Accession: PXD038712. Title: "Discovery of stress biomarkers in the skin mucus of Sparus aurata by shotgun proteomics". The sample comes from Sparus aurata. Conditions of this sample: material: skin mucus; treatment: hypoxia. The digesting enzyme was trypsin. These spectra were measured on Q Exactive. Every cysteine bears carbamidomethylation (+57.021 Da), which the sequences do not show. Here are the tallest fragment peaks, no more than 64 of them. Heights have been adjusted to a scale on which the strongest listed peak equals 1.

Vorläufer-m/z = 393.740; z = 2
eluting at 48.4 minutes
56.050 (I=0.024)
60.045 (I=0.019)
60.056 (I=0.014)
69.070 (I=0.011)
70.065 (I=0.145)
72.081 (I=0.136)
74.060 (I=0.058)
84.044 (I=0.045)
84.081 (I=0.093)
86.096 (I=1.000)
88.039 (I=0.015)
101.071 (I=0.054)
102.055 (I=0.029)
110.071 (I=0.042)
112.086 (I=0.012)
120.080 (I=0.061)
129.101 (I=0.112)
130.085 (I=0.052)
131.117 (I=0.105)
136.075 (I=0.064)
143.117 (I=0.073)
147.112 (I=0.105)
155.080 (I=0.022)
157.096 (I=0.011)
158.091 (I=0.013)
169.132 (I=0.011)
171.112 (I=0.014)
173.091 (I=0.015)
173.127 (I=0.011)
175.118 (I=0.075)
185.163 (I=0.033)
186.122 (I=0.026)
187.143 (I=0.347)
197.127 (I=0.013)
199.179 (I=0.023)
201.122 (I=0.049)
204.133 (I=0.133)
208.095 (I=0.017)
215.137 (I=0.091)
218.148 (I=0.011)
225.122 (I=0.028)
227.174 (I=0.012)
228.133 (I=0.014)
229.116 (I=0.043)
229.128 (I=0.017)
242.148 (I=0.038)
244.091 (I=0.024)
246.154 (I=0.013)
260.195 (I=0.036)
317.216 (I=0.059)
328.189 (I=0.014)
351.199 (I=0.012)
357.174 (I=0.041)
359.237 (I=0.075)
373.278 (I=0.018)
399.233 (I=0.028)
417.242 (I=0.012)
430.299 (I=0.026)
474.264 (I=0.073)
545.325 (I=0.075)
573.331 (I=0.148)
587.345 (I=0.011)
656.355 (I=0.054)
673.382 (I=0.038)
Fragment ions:
147.112 y1 +K
204.133 y2 +G
317.216 y3 +L
430.299 y4 +L
545.325 y5 +D
673.382 y6 +Q
242.148 b2 +LQ
357.174 b3 +D
129.101 y1-18
130.085 y1-17
186.122 y2-18
656.355 y6-17
328.189 y6-18^2
225.122 b2-17
143.117 int LG-28
171.112 int LG
199.179 int LL-28
201.122 int DL-28
227.174 int LL
229.116 int DL
244.091 int QD
84.044 immonium Q-17
84.081 immonium K-17
86.096 immonium L/I
88.039 immonium D
101.071 immonium Q
Ranked matches: {"LQDLLGK": "65%", "IQDLLGK": "30%"}
The sequence fits with Ile and with Leu.
Measured neutral mass: 785.465 Da